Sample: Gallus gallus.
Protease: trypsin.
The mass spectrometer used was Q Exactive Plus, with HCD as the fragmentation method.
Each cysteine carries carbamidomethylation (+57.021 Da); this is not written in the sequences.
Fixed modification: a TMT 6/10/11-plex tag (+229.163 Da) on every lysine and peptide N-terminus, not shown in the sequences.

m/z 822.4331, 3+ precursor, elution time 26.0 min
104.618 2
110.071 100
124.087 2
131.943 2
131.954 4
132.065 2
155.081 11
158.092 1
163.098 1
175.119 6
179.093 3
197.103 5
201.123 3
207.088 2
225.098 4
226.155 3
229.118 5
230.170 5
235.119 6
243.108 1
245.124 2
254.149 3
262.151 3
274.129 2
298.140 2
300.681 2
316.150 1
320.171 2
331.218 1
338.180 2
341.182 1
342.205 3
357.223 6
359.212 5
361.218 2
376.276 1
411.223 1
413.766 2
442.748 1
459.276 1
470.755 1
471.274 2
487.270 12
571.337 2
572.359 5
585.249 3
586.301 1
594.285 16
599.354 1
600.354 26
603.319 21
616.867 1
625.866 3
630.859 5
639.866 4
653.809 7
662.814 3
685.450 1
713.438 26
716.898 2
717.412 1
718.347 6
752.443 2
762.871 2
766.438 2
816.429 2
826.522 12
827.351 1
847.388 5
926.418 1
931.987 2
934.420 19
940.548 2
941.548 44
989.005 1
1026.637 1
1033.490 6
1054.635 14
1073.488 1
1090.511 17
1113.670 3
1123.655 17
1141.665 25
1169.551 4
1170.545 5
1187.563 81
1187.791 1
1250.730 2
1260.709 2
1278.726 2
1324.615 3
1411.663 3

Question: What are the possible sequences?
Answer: {"EQIILDLSHPGVSEDNQVSR": "99%"}

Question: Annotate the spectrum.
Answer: immonium H = 110.071, PG internal = 155.081, y1-NH3 = 158.092, y1 = 175.119, SH-CO internal = 197.103, LS internal = 201.123, SH-H2O internal = 207.088, SH internal = 225.098, LD internal = 229.118, whole tag = 230.170, HP internal = 235.119, NQ internal = 243.108, y2-NH3 = 245.124, PGV internal = 254.149, y2 = 262.151, DLS-H2O internal = 298.140, DLS internal = 316.150, LSH-H2O internal = 320.171, a1 = 331.218, LSH internal = 338.180, PGVS internal = 341.182, ILD internal = 342.205, b1 = 359.212, y3 = 361.218, a2 = 459.276, b2 = 487.270, a3 = 572.359, PGVSED internal = 585.249, y11²⁺ = 594.285, b3 = 600.354, y5 = 603.319, b9-H2O²⁺ = 630.859, b9²⁺ = 639.866, y12-H2O²⁺ = 653.809, y12²⁺ = 662.814, b4 = 713.438, b11²⁺ = 716.898, y6 = 718.347, y14²⁺ = 762.871, b12²⁺ = 766.438, precursor-H2O³⁺ = 816.429, b5 = 826.522, y7 = 847.388, b15²⁺ = 931.987, y8 = 934.420, b6 = 941.548, b16²⁺ = 989.005, a7 = 1026.637, y9 = 1033.490, b7 = 1054.635, y10-NH3 = 1073.488, y10 = 1090.511, a8 = 1113.670, b8-H2O = 1123.655, b8 = 1141.665, y11-H2O = 1169.551, y11-NH3 = 1170.545, y11 = 1187.563, a9 = 1250.730, b9-H2O = 1260.709, b9 = 1278.726, y12 = 1324.615, y13 = 1411.663

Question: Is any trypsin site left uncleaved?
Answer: No.

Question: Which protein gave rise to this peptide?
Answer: UDP-glucose 6-dehydrogenase (UGDH, Q5F3T9), residues 374 to 393.

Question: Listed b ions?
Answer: b1, b2, b3, b4, b5, b6, b7, b8, b9, b11, b12, b15 and b16.

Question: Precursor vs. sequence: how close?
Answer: Compared with the calculated m/z (822.4326), the error amounts to +0.6 ppm.